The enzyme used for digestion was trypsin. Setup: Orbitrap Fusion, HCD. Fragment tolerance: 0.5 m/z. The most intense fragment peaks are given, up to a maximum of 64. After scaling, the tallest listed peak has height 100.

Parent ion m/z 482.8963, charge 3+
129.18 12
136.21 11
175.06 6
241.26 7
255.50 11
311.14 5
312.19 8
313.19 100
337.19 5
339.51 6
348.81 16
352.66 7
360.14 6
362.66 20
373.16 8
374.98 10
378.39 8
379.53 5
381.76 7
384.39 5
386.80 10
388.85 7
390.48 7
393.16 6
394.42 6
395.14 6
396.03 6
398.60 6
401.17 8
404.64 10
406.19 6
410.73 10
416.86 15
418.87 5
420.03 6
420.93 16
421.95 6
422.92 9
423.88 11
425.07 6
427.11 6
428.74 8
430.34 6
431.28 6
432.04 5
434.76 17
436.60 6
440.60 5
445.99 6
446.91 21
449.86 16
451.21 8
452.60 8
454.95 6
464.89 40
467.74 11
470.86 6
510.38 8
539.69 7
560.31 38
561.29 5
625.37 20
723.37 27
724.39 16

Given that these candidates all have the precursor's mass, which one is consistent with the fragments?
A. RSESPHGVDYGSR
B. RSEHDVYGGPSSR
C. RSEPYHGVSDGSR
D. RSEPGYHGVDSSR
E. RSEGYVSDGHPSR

Option B.

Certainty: 99%
Assigned peaks: a1 (129.18); imm. Y (136.21); b5 2+ (313.19); b6 2+ or y7 2+ (362.66); b3 (373.16); b4 (510.38); y6 (560.31); y6 isotope (561.29); b5 (625.37); y7 (723.37)